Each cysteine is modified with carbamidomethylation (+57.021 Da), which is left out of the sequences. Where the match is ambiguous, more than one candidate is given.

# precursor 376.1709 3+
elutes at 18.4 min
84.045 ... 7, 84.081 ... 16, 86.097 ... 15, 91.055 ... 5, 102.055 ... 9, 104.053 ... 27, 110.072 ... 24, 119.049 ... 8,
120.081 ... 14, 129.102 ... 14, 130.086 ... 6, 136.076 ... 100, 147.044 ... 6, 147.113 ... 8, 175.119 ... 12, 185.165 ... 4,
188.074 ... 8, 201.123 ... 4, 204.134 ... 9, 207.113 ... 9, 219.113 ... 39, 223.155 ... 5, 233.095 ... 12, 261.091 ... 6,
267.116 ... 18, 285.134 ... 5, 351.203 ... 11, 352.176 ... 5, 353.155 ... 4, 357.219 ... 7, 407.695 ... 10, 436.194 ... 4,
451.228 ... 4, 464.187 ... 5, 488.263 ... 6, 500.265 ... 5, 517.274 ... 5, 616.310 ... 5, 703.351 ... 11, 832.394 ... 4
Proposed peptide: YMESGAHFGK, probability 99%
Mods: none | Calculated mass: 1125.4913 Da | Mass error: -0.4 ppm | Source protein: Oxidoreductase, zinc-binding dehydrogenase family (MXAN_2282, Q1DA20) | Location: 322-331 | Organism: Myxococcus xanthus | Precursor neutral mass: 1125.491 Da
What each peak is:
mz,ion
84.045,imm E-H2O
84.081,imm K-NH3
102.055,imm E
104.053,imm M
110.072,imm H
120.081,imm F
129.102,y1-H2O
130.086,y1-NH3
136.076,imm Y
147.113,y1
204.134,y2
233.095,internal-ME-CO
261.091,internal-ME
267.116,a2
285.134,internal-HF
351.203,y3
352.176,y7++
353.155,internal-SGAH
407.695,y8-H2O++
488.263,y4
703.351,y7
832.394,y8

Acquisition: This one is from Myxococcus xanthus DK 1622. Recorded for this sample: strain: DK1622 derivative. Proteolysis: trypsin. MS instrument: Q Exactive.